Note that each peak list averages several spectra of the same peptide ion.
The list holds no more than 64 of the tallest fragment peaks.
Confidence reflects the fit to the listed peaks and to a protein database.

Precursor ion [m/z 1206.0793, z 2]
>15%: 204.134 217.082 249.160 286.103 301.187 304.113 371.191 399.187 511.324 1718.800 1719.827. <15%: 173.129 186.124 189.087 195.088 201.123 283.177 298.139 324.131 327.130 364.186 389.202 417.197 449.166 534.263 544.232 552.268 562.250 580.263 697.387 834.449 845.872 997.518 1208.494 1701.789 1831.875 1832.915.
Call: TDSIYIGNSSFQTYHGEPLPGK (very strong)
Calculated monoisotopic mass: 2410.1441 Da; Matched intensity: 84%; Order not fixed by the main ion series: T1-D2, G7-T13, G16-E17, P18-L19, G21-K22
Fragment annotation: int(SI-CO) (173.129); y2-H2O (186.124); a2 (189.087); int(HG) (195.088); int(SI) (201.123); y2 (204.134); b2 (217.082); y3-H2O (283.177); b3-H2O (286.103); y3 (301.187); b3 (304.113); int(HGE) (324.131); int(SIY) (364.186); a4 (389.202); b4-H2O (399.187); b4 (417.197); y5 (511.324); a5 (552.268); b5-H2O (562.250); b5 (580.263); y7 (697.387); y8 (834.449); y9 (997.518); y16-NH3 (1701.789); y16 (1718.800); y16 iso1 (1719.827); y17 (1831.875)

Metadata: Sample origin: Escherichia coli. Dissociation method: HCD.